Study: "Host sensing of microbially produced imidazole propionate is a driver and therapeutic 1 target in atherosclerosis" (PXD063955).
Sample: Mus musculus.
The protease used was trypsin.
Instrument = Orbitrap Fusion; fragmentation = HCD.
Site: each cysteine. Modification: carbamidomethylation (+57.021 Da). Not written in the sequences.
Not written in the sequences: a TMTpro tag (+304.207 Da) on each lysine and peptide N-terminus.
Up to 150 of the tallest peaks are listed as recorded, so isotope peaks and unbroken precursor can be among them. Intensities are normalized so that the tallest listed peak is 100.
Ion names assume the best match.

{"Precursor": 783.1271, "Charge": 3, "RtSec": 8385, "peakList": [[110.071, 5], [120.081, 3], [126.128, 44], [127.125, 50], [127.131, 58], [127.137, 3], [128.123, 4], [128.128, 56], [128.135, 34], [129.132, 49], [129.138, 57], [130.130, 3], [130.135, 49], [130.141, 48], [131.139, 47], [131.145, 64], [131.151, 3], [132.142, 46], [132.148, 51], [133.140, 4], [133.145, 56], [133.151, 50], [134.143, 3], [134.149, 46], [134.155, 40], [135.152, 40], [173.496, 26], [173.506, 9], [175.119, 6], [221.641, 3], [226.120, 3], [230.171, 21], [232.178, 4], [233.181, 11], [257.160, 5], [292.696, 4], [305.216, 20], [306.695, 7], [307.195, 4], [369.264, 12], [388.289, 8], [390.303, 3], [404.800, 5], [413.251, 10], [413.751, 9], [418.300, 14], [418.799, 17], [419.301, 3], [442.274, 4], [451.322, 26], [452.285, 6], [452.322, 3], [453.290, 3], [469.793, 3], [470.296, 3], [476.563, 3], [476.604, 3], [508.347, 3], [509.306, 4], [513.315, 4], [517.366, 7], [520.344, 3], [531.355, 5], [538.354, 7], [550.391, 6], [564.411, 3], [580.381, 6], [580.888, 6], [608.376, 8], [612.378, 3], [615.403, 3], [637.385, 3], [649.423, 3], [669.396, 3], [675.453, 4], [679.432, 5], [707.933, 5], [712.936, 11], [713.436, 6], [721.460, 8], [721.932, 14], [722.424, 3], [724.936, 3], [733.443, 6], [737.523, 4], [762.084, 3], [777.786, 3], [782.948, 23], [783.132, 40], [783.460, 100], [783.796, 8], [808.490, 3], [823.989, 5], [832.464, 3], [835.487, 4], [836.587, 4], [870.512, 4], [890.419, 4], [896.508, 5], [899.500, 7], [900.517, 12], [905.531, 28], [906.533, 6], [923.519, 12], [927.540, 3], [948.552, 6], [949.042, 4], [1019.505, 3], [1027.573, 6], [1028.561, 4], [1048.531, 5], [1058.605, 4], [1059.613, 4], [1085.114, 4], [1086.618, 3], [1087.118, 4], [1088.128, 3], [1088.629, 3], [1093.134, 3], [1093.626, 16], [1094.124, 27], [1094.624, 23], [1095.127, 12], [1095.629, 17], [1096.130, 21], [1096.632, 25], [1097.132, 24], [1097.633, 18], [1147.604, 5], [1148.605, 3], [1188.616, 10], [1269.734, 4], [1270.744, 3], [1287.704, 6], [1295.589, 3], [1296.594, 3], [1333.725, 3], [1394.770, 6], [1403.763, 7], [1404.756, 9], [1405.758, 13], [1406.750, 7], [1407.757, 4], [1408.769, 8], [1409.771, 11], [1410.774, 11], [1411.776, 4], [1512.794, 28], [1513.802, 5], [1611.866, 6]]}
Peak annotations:
451.322,y1
550.391,y2
679.432,y3
905.531,y5
712.936,y7++
870.512,y10++
948.552,y12++
452.285,b1
509.306,b2
608.376,b3
721.460,b4
808.490,b5
923.519,b6
721.932,b8++
899.500,b11++
949.042,b12++
580.381,a3
783.132,p+++
120.081,immonium F
305.216,whole tag
126.128,reporter
127.125,reporter
127.131,reporter
127.137,reporter
128.123,reporter
128.128,reporter
128.135,reporter
129.132,reporter
129.138,reporter
130.130,reporter
130.135,reporter
130.141,reporter
131.139,reporter
131.145,reporter
131.151,reporter
132.142,reporter
132.148,reporter
133.140,reporter
133.145,reporter
133.151,reporter
134.143,reporter
134.149,reporter
134.155,reporter
135.152,reporter
452.322,y1 M+1
453.290,b1 M+1
713.436,y7++ M+1
783.460,p+++ M+1
783.796,p+++ M+2
906.533,y5 M+1
Assignment: FGVLSDSKPEEVK
Match confidence: confident
Mods: only the fixed ones; Chemical formula: C88[13C]21H178N18[15N]6O31; Theoretical neutral mass: 2346.3616 Da; Mass error: -0.9 ppm; Share of listed intensity explained: 63%; Backbone bonds with an ion: 10 of 12; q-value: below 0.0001; Protein: Nuclear pore complex protein Nup153 (Nup153, E9Q3G8); Location: 950-962; Species: Mus musculus
Likely interfering peptide: LVSEYMSK, 2+, precursor 782.95. Ions: b2 517.366, y2 538.354, y3 669.396, b4 733.443, y4 832.464, b5 896.508, y6 1048.531, y7 1147.604